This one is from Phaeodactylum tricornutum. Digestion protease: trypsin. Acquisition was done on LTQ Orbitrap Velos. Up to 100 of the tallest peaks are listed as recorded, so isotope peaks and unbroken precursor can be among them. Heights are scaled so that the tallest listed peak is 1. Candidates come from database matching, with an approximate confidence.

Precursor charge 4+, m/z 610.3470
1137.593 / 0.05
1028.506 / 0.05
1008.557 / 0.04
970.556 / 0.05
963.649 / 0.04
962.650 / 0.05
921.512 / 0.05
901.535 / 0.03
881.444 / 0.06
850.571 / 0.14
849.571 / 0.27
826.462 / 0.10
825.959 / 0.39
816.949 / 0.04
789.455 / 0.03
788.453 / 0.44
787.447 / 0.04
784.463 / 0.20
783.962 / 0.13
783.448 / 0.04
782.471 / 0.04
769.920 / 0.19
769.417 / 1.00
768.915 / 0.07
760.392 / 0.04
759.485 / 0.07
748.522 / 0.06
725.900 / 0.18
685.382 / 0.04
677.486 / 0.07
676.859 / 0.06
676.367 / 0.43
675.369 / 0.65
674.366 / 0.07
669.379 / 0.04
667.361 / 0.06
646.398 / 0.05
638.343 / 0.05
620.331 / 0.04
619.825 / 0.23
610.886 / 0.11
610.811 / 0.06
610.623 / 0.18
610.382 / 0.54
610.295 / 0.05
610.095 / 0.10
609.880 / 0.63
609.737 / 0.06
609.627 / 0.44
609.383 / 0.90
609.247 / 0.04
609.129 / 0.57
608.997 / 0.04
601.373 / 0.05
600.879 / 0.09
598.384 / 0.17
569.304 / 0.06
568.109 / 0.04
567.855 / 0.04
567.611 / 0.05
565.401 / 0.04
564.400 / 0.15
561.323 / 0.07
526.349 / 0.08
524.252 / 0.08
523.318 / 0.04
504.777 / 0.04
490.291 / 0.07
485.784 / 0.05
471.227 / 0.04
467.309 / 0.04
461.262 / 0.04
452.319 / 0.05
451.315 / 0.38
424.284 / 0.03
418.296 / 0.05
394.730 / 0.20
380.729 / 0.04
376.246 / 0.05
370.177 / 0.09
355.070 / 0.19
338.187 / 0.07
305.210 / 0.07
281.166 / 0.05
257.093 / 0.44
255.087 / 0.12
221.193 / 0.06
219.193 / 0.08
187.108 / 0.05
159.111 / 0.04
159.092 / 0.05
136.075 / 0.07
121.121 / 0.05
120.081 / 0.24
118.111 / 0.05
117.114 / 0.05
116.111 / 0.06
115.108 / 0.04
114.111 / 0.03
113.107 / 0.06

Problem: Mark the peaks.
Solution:
451.315: y1 +K(itraq8)
598.384: y2 +F
784.463: y3 +W
921.512: y4 +H
461.262: y4++
1008.557: y5 +S
504.777: y5++
1137.593: y6 +E
569.304: y6++
619.825: y7++ +T
725.900: y9++ +VL
769.417: y10++ +S
825.959: y11++ +I
376.246: b1 +(itraq8)-A
490.291: b3 +GG
561.323: b4 +A
675.369: b5 +N
788.453: b6 +I
901.535: b7 +I
667.361: y8-H2O++
816.949: y11-H2O++
970.556: b8-H2O
159.111: int(SV-CO)
187.108: int(SV)
159.092: imm W
305.210: cleaved tag
113.107: tag reporter
114.111: tag reporter
115.108: tag reporter
116.111: tag reporter
117.114: tag reporter
118.111: tag reporter
121.121: tag reporter
452.319: y1 isotope
620.331: y7++ isotope
676.367: b5 isotope
769.920: y10++ isotope
789.455: b6 isotope
826.462: y11++ isotope

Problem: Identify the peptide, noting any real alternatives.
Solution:
  (itraq8)-AGGANIISVLTESHWFK(itraq8) | 0.99

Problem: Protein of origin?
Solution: indole-3-glycerol-phosphate synthase (PTTT1_LOCUS55179, A0A8J9X7X3), residues 37 to 53.

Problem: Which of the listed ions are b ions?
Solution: b1, b3, b4, b5, b6 and b7.